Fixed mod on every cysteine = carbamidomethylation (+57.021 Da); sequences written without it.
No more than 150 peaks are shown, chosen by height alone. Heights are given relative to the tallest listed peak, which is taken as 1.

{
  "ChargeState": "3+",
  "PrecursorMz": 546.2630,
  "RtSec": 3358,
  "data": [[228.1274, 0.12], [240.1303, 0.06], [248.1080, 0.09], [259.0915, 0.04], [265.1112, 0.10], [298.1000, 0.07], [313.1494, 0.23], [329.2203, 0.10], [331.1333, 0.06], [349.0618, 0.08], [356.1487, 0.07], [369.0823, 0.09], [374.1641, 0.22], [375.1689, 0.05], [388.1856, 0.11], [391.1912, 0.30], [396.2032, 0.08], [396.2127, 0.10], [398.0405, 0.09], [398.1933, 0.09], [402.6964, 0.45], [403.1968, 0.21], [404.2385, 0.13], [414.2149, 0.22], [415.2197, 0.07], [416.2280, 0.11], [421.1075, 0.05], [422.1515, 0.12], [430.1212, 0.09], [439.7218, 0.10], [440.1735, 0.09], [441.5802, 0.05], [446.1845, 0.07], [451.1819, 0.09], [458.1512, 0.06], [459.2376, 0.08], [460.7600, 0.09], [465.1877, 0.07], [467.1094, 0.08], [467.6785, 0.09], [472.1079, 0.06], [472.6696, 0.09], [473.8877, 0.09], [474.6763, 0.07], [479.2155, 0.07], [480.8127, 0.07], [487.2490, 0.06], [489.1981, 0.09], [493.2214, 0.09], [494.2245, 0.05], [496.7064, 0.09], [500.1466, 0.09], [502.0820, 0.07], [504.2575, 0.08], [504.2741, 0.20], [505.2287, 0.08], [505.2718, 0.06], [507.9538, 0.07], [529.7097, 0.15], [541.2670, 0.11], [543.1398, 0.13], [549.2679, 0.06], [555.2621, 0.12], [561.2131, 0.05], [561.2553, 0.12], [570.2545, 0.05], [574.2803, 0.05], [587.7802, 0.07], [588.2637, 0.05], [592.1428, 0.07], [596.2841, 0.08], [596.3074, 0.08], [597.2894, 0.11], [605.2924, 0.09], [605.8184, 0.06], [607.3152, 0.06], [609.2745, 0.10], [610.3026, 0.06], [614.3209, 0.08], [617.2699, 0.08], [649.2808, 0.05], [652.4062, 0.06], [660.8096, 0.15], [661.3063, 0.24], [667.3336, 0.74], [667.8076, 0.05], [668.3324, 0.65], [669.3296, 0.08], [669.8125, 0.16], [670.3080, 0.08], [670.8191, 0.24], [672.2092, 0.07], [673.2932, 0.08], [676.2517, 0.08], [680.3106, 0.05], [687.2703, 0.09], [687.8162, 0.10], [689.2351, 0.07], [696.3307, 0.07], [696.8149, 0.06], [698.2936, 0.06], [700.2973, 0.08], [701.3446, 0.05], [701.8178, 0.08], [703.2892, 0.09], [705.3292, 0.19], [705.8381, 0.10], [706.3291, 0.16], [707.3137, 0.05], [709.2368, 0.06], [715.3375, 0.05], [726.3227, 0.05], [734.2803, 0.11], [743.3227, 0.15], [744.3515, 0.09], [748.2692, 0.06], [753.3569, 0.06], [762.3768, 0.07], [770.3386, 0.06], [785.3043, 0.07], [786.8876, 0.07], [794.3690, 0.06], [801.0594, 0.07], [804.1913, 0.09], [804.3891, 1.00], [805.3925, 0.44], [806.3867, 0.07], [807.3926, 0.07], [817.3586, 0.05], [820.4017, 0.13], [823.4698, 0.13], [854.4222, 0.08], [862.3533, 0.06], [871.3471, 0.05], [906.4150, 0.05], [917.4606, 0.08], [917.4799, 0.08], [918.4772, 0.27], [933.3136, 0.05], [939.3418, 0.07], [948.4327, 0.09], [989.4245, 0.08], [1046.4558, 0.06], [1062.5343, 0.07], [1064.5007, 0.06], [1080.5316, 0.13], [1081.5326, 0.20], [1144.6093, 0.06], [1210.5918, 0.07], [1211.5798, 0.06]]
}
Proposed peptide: NLAEEYLHYLSER
Posterior probability: 0.99
Modified residues: none | Theoretical neutral mass: 1635.7893 Da | Matched intensity: 39% | Order not shown by the fragments: N1-L2, S11-R13
Fragment ions: 228.1274 (b2); 374.1641 (y3-NH3); 375.1689 (y3-NH3 13C); 391.1912 (y3); 402.6964 (y6 2+); 403.1968 (y6 2+ 13C); 422.1515 (internal EEY); 459.2376 (y7 2+); 487.2490 (y4-NH3); 493.2214 (internal YLSE); 494.2245 (internal YLSE 13C); 504.2741 (y4); 596.2841 (y9-H2O 2+); 605.2924 (y9 2+); 660.8096 (y10-H2O 2+); 661.3063 (y10-NH3 2+); 667.3336 (y5); 668.3324 (y5 13C); 669.3296 (y5 13C2); 669.8125 (y10 2+); 670.3080 (y10 2+ 13C); 696.3307 (y11-H2O 2+); 696.8149 (y11-NH3 2+); 703.2892 (b6-NH3); 705.3292 (y11 2+); 753.3569 (y12-NH3 2+); 804.3891 (y6); 805.3925 (y6 13C); 917.4799 (y7); 1062.5343 (y8-H2O); 1080.5316 (y8)

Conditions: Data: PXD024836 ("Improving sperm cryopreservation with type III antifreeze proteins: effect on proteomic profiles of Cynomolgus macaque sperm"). Protease for the digest: trypsin. Analysis was carried out on timsTOF Pro.